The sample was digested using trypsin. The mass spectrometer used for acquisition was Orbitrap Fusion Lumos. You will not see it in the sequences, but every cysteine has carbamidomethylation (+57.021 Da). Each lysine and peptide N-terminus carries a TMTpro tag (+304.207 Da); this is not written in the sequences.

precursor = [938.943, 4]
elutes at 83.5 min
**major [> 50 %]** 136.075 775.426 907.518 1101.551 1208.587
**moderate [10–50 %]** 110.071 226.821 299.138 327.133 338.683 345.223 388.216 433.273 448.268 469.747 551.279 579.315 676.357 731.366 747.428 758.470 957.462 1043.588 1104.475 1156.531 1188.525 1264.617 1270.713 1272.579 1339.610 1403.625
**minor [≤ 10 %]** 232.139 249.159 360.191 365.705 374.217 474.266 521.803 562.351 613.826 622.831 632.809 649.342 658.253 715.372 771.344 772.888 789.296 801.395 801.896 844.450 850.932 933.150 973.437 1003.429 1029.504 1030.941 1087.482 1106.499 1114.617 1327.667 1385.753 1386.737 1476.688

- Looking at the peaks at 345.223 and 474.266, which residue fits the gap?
  The gap amounts to 129.043; the matching residue is glutamate (E) at residue mass 129.043.

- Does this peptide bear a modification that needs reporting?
  Yes. Modification list: oxidation on M20.

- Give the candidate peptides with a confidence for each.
  1. QENVYYYITTLNENYHMPAM(+15.99)PEGAEEGIR (almost certain)

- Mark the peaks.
  110.071 -> Imm-H, 136.075 -> Imm-Y, 299.138 -> int(YY-CO), 327.133 -> int(YY), 345.223 -> y3, 433.273 -> b1, 474.266 -> y4, 676.357 -> b3, 731.366 -> y7, 747.428 -> a4, 775.426 -> b4, 957.462 -> y9, 1030.941 -> y18++, 1087.482 -> y19++, 1101.551 -> b6, 1156.531 -> y21-CH4SO++, 1188.525 -> y21++, 1208.587 -> y12-CH4SO, 1264.617 -> b7, 1272.579 -> y12, 1403.625 -> y13, 1476.688 -> y14-CH4SO
Probable co-eluting peptide: GVTPVHFDSANDGVAAASEAVNLLR/3 at m/z 938.83, with 562.351 -> b3, 758.470 -> b5, 1043.588 -> y10, 1114.617 -> y11, 1270.713 -> y13